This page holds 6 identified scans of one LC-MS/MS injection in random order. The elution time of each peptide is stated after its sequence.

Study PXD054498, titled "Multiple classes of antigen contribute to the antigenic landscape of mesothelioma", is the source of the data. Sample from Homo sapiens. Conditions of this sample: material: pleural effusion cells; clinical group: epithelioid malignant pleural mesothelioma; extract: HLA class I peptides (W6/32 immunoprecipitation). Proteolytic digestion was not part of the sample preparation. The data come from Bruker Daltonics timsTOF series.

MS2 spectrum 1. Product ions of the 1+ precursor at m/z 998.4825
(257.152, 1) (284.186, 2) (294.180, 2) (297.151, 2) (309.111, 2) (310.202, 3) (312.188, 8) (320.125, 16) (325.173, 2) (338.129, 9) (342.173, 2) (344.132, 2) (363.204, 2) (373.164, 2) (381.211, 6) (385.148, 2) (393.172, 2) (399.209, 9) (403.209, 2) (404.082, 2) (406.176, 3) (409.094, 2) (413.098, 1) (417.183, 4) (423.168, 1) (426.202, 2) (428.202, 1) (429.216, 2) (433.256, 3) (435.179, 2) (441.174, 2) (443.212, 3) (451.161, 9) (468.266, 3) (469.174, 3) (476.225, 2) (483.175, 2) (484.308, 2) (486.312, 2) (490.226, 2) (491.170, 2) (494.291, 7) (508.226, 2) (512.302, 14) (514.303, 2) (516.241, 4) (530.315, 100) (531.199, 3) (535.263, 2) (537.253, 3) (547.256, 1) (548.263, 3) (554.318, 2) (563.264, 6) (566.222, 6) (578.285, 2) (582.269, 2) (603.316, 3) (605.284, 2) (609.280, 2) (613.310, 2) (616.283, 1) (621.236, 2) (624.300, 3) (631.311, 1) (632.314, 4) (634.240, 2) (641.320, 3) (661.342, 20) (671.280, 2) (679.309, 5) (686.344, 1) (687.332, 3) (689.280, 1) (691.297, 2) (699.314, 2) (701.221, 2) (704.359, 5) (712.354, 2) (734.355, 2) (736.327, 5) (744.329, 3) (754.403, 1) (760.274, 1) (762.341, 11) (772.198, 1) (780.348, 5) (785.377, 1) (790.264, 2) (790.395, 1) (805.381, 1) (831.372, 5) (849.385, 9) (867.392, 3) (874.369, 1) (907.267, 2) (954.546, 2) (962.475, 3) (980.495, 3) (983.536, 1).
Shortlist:
- SYSMPLTSI [very strong]
Assignments:
y4	433.256
y5	530.315
y6	661.342
b3	338.129
b4	469.174
b5	566.222
b6	679.309
b7	780.348
b8	867.392
y5-H2O	512.302
b4-H2O	451.161
b7-H2O	762.341
b8-H2O	849.385
a4	441.174
precursor-H2O	980.495
int PLT-H2O	294.180
int PLT	312.188
int SMPL	429.216
RT: 42.9 min

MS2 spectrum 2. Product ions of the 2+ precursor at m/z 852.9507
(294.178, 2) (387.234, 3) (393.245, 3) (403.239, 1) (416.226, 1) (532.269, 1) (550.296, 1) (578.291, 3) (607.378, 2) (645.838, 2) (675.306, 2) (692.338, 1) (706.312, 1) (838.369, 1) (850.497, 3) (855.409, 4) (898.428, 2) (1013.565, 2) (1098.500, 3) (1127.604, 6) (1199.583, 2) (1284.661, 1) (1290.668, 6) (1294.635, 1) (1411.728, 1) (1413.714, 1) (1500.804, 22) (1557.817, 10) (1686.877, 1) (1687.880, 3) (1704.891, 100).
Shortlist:
- FGPIYNYKDTIVFK [very strong]
Assignments:
y2	294.178
y3	393.245
y5	607.378
y7	850.497
y8	1013.565
y9	1127.604
y10	1290.668
y10 2+	645.838
y12	1500.804
y13	1557.817
b5	578.291
b6	692.338
b7	855.409
b9	1098.500
b10	1199.583
b12	1411.728
b6-NH3	675.306
b7-NH3	838.369
b11-H2O	1294.635
a5	550.296
precursor	1704.891
RT: 38.8 min

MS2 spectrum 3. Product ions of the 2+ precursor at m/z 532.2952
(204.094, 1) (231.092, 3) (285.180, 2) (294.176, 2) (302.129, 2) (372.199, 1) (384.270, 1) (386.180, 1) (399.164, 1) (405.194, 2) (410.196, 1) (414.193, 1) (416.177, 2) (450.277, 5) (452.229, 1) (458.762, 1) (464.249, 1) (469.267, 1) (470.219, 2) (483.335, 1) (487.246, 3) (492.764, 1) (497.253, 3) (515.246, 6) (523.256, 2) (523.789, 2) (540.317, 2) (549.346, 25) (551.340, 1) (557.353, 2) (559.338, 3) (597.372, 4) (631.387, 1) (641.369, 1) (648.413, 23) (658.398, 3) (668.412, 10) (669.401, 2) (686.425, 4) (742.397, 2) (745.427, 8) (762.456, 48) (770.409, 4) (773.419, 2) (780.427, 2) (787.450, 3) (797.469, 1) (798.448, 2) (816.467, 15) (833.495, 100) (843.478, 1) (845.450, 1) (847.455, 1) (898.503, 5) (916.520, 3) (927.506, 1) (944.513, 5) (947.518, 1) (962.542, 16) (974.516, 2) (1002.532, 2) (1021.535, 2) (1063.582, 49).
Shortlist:
- TEANVVRKF [very strong]
Assignments:
y2	294.176
y3	450.277
y4	549.346
y5	648.413
y6	762.456
y7	833.495
y8	962.542
b2	231.092
b3	302.129
b4	416.177
b5	515.246
b7	770.409
b8	898.503
y5-NH3	631.387
y6-NH3	745.427
y7-NH3	816.467
y8-H2O	944.513
a5	487.246
precursor-NH3 2+	523.789
precursor	1063.582
int VRK	384.270
int EANV	414.193
int VVRK	483.335
RT: 12.3 min

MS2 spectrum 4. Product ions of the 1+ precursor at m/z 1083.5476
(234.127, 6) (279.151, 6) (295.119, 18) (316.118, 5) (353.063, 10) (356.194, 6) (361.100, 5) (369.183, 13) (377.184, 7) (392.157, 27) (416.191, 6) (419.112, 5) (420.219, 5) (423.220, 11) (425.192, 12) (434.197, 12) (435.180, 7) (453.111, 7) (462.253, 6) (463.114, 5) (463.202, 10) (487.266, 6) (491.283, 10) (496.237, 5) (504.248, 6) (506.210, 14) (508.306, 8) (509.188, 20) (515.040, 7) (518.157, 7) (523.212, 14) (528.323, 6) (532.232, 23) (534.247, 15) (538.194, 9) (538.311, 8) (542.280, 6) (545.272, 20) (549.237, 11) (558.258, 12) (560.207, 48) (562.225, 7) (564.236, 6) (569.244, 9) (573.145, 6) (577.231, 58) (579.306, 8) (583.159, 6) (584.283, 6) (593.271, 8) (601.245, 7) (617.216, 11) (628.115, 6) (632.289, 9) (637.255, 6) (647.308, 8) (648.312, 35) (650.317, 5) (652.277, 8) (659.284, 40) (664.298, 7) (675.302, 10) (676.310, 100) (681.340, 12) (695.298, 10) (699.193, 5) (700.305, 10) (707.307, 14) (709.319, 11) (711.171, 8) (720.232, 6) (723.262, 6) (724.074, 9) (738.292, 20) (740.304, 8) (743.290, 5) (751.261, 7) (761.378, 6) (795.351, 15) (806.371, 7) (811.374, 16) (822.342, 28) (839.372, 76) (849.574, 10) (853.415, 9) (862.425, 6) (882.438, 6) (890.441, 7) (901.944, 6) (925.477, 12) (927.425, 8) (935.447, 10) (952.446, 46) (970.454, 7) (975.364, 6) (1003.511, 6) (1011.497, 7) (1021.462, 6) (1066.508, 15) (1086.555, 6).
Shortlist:
- PYMANVYLI [very strong]
Assignments:
b3	392.157
b4	463.202
b5	577.231
b6	676.310
b7	839.372
b8	952.446
b5-NH3	560.207
b6-NH3	659.284
b7-NH3	822.342
b8-NH3	935.447
a5	549.237
a6	648.312
a7	811.374
precursor-NH3	1066.508
int NVY	377.184
int MANV	416.191
RT: 52.4 min

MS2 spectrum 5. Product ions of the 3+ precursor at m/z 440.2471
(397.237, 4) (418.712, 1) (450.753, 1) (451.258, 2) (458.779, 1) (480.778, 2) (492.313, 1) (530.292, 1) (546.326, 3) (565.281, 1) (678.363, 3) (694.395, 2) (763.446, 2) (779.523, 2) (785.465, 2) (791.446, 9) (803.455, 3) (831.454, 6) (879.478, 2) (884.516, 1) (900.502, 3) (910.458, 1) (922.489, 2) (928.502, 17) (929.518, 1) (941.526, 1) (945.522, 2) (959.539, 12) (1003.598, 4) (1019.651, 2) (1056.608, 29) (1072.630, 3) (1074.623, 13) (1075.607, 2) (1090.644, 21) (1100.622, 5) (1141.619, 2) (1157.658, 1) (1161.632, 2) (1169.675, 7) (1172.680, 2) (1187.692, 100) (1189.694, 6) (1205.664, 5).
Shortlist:
- MPSSHRILHKL [very strong]
Assignments:
y6	779.523
y7 2+	458.779
y8	1003.598
y9	1090.644
b8	922.489
b9 2+	530.292
b10	1187.692
y9-H2O	1072.630
b10-H2O	1169.675
int PSSHR	565.281
int PSSHRI	678.363
RT: 14.8 min

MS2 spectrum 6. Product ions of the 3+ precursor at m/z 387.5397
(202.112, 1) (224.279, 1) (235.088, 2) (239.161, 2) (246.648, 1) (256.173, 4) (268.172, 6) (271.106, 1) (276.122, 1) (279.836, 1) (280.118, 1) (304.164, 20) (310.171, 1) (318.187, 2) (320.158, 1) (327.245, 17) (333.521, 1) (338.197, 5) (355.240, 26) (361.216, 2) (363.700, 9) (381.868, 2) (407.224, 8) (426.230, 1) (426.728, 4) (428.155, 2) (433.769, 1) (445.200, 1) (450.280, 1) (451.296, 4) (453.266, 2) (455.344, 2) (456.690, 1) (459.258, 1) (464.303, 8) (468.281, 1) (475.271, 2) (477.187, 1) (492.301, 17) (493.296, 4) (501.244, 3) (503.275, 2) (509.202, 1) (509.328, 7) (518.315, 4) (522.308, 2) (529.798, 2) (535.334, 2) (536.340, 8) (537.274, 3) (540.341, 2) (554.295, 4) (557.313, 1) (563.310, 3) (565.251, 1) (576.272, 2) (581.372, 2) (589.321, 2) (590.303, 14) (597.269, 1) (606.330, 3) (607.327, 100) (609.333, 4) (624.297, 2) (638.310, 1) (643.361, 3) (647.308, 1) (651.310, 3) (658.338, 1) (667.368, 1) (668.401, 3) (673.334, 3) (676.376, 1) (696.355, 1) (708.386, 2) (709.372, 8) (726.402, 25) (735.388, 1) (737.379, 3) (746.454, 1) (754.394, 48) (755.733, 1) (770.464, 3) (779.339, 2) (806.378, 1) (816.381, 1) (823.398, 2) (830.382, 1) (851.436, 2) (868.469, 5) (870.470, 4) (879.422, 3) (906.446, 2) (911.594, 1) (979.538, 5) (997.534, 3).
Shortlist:
- RVVHDFPKY [very strong]
Assignments:
y2	310.171
y3	407.224
y4	554.295
y6	806.378
b2	256.173
b3	355.240
b4	492.301
b4 2+	246.648
b5	607.327
b5 2+	304.164
b6	754.394
b7	851.436
b7 2+	426.230
b8	979.538
y4-NH3	537.274
y5-H2O	651.310
b4-NH3	475.271
b5-H2O	589.321
b5-NH3	590.303
b6-NH3	737.379
a3	327.245
a4	464.303
a6	726.402
precursor-NH3 3+	381.868
b4 M+1	493.296
RT: 13.6 min